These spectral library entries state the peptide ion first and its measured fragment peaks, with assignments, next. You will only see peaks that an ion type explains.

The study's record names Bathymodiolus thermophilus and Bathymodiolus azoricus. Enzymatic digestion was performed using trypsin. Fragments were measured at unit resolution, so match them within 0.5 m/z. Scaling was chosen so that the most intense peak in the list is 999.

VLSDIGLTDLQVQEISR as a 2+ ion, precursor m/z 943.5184
375.46: 198 "y_3"
504.54: 198 "y_4"
528.44: 165 "b_5"
567.40: 172 "b_6-H2O"
632.45: 629 "y_5"
698.44: 241 "b_7"
731.43: 523 "y_6"
781.54: 300 "b_8-H2O"
799.39: 201 "b_8"
828.66: 351 "y_15-H2O++"
859.31: 388 "y_7"
914.65: 187 "b_9"
934.14: 999 "p-H2O++"
972.67: 293 "y_8"
1027.59: 249 "b_10"
1087.36: 783 "y_9"
1155.68: 322 "b_11"
1188.71: 908 "y_10"
1189.57: 179 "y_10 isotope"
1301.98: 220 "y_11"
1303.05: 176 "y_11 isotope"
1358.74: 834 "y_12"
1624.66: 516 "b_15"
1693.80: 238 "b_16-H2O"
1711.85: 187 "b_16"
Conf.: near certain, 99%